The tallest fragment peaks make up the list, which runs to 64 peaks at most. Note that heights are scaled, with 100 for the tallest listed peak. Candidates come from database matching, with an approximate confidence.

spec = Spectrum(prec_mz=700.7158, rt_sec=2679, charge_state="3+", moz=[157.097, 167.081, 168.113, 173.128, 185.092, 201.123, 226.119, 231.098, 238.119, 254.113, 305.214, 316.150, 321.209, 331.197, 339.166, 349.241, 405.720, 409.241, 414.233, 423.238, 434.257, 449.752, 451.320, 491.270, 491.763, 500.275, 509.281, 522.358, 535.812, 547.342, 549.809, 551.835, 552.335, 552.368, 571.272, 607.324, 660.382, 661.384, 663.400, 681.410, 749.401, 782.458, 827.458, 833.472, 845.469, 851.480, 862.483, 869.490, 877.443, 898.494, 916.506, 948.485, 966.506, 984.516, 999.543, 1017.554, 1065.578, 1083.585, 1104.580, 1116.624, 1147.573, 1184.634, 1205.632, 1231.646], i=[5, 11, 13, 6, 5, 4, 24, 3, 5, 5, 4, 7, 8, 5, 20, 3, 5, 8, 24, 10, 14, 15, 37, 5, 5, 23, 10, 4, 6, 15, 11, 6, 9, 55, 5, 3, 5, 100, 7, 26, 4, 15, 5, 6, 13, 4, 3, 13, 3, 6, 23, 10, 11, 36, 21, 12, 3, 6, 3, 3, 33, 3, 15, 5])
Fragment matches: 451.320 = y1 +K(tmtpro) | 552.368 = y2 +T | 681.410 = y3 +E | 782.458 = y4 +T | 869.490 = y5 +S | 984.516 = y6 +D | 1083.585 = y7 +V | 1184.634 = y8 +T | 434.257 = b1 +(tmtpro)-E | 547.342 = b2 +I | 661.384 = b3 +N | 845.469 = b5 +PS | 916.506 = b6 +A | 1017.554 = b7 +T | 1116.624 = b8 +V | 1231.646 = b9 +D | 663.400 = y3-18 | 851.480 = y5-18 | 966.506 = y6-18 | 1065.578 = y7-18 | 827.458 = b5-18 | 898.494 = b6-18 | 999.543 = b7-18 | 157.097 = internal PS-28 | 167.081 = internal PS-18 | 173.128 = internal TV-28 | 185.092 = internal PS | 201.123 = internal TV | 231.098 = internal TE | 316.150 = internal TVD | 571.272 = internal PSATVD | 305.214 = cleaved tag
Candidates: {"(tmtpro)-EINPSATVDSTETK(tmtpro)": "99%"}
Modified residues: a TMTpro tag on the N-terminus and a TMTpro tag on K14; Share of listed intensity explained: 61%; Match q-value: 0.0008; Taxon: Mus musculus; Neutral mass: 2099.126 Da; Stretches of unproven order: P4-S5

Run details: The sample was sourced from Mus musculus. Protein digestion was performed with trypsin. Fragmentation type: HCD.